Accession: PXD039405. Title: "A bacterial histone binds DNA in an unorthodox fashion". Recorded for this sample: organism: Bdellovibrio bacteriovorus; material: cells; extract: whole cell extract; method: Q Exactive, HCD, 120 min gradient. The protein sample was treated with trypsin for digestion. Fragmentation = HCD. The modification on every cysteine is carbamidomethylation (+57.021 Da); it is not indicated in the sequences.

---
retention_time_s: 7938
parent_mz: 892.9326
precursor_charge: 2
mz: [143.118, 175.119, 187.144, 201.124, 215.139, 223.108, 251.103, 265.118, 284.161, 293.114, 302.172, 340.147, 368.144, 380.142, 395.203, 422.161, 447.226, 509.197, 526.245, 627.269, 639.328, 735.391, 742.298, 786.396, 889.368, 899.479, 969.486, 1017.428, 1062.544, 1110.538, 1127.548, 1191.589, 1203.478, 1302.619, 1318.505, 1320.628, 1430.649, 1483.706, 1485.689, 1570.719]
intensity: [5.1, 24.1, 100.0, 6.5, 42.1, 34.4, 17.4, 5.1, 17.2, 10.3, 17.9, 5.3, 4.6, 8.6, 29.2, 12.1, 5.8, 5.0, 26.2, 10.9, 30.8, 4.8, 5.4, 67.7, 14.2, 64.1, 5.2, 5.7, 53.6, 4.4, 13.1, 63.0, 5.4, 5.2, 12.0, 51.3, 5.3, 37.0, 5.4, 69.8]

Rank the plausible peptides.
TLSYEEYLFLMGYR - 0.99

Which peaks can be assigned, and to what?
- 175.12: y1
- 187.14: a2
- 201.12: int(LS)
- 215.14: b2
- 223.11: int(SY-CO)
- 251.10: int(SY)
- 265.12: int(YE-CO)
- 284.16: b3-H2O
- 293.11: int(YE)
- 302.17: b3
- 395.20: y3
- 447.23: b4-H2O
- 526.25: y4
- 639.33: y5
- 786.40: y6
- 899.48: y7
- 1062.54: y8
- 1191.59: y9
- 1302.62: y10-H2O
- 1320.63: y10
- 1483.71: y11
- 1570.72: y12

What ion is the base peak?
The ion a2 accounts for m/z 187.144: the first 2 residues (TL), charge 1+, minus CO.

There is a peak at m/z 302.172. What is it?
Ion b3 is the peak at m/z 302.172: the first 3 residues (TLS), charge 1+.

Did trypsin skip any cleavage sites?
Missed sites: 0.